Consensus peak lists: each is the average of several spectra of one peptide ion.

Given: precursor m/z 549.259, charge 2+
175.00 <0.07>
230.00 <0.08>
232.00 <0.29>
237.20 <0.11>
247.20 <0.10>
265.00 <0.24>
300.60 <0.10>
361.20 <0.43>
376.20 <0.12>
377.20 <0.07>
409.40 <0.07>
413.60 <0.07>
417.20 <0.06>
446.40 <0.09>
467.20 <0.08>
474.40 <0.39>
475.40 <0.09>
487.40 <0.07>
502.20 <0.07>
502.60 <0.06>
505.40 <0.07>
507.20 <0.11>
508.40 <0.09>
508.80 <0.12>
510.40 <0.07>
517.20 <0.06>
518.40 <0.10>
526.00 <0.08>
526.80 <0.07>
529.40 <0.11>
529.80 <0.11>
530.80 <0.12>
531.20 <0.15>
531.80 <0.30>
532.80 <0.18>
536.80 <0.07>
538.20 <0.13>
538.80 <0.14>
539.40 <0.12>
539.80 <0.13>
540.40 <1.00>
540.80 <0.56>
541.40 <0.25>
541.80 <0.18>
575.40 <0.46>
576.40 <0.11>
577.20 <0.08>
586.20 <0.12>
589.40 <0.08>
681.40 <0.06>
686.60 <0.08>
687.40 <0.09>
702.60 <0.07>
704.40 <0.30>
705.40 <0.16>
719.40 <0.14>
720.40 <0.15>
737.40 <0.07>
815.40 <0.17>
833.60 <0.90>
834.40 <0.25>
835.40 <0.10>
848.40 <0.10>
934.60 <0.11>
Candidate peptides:
#1 YTEETLEGR | 0.99
Modifications: none | Formula: C46H72N12O19 | Theoretical neutral mass: 1096.5037 Da | Cleavages seen: 8 of 8 | Residues the ladder does not order: none
Annotated peaks: y1 175.00, y2 232.00, y3 361.20, y4 474.40, y5 575.40, y6 704.40, y7 833.60, y7(2+) 417.20, y8 934.60, b2 265.00, b6 737.40, y6-NH3 687.40, y7-H2O 815.40, b2-H2O 247.20, b3-H2O 376.20, b4-H2O 505.40, b6-H2O 719.40, b7-H2O 848.40, a2 237.20, prec-H2O(2+) 540.40, y4 13C 475.40, y5 13C 576.40, y6 13C 705.40, y7 13C 834.40

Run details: Source species: Danio rerio. Peptides were fragmented with CID. Low-resolution MS/MS; allow 0.5 m/z on fragment masses.